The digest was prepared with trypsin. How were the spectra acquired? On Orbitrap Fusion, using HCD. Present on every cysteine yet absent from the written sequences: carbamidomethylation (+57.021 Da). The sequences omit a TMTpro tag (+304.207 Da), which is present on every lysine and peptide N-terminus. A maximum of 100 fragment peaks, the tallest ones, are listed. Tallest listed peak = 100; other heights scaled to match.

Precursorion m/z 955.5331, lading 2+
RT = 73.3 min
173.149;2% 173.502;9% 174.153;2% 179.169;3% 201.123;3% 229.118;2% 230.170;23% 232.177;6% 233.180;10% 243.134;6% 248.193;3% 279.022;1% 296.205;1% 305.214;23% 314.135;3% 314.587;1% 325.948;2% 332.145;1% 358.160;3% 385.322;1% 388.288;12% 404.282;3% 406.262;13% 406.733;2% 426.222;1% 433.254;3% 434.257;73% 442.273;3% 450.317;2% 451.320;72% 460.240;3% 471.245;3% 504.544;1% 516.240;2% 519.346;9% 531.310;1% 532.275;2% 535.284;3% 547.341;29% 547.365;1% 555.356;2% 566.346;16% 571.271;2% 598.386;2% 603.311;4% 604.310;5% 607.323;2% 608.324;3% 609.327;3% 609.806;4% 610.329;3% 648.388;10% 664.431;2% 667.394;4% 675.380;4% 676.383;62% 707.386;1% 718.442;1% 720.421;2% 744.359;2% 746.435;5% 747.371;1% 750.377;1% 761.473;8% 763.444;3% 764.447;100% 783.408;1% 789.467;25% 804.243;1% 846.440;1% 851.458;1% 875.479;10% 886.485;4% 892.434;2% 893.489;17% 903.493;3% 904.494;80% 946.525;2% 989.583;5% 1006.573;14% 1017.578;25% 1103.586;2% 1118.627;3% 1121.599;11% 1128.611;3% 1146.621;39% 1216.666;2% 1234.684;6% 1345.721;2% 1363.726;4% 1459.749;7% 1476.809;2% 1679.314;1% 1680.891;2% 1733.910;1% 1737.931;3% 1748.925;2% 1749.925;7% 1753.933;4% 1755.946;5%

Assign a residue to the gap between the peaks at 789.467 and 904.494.
Taking the difference yields 115.027, in agreement with aspartate (D), residue mass 115.027.

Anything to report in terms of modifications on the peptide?
No modification to report.

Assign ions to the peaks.
int(ID-CO) 201.123
int(ID) 229.118
int(IE) 243.134
tag ion 305.214
int(PTD) 314.135
int(EID) 358.160
a1 406.262
b1 434.257
y1 451.320
int(IEID) 471.245
a2 519.346
b2 547.341
y2 566.346
y8-NH3(2+) 609.327
a3 648.388
y3 667.394
b3 676.383
y4-H2O 746.435
a4 761.473
y4 764.447
b4 789.467
y5-H2O 875.479
b5-H2O 886.485
y5 893.489
b5 904.494
parent-H2O(2+) 946.525
a6 989.583
y6 1006.573
b6 1017.578
y7-H2O 1103.586
a7 1118.627
y7 1121.599
b7-H2O 1128.611
b7 1146.621
y8-H2O 1216.666
y8 1234.684
y9-H2O 1345.721
y9 1363.726
b10 1459.749
y10 1476.809

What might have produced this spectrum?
{"EIEIDIEPTDK": "confident"}